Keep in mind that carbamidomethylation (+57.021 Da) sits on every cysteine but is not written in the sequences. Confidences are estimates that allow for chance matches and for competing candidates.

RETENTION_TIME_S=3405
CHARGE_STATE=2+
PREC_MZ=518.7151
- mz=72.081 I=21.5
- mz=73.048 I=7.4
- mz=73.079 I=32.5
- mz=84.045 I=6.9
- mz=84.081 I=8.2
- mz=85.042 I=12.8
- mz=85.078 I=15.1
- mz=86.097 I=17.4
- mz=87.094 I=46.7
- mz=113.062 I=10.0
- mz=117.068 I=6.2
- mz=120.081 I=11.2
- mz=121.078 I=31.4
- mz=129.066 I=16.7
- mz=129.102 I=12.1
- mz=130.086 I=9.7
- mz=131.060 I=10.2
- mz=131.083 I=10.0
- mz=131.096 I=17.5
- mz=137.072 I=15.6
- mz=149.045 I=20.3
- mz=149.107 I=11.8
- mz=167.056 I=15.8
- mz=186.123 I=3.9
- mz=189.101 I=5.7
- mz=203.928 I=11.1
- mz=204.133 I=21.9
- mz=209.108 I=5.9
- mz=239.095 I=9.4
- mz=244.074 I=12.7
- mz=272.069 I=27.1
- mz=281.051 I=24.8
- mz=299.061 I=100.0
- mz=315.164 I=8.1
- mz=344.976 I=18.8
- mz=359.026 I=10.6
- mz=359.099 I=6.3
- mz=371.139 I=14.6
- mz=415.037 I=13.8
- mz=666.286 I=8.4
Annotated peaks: 204.13 is y2, 666.29 is y5, 272.07 is b2, 371.14 is b3, 129.10 is y1-H2O, 130.09 is y1-NH3, 186.12 is y2-H2O, 315.16 is y3-H2O, 84.05 is a1, 244.07 is a2, 72.08 is immonium V, 84.08 is immonium K-NH3
Proposed sequence: (pyro)-QCVM(ox)WEGK
How sure: fairly confident
Next best: none
Chemical formula: C44H65N11O14S2
Observed mass: 1035.416 Da
Residues whose order the peaks leave open: Q1-C2, M4-E6, G7-K8

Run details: Taxon: Anopheles gambiae str. PEST. The study asks which steroid hormones control female post-mating biology in Anopheles gambiae and identifies a male-specific ecdysteroid (3D20E) and its activating phosphatase. For proteomics, 15N-labelled virgin females were mated to unlabelled males, and female atria were collected at 3, 12 and 24 hours post-mating, alongside virgin atria and virgin male accessory glands, to identify male ejaculate proteins. Soluble (supernatant) and insoluble (pellet) fractions were analysed separately. The sample: material: female atrium (lower reproductive tract); treatment: mated to unlabelled male; time: 24 hours post-mating; extract: pellet (insoluble fraction). The proteins were cleaved with trypsin. MS/MS on Q Exactive HF, fragmentation by HCD.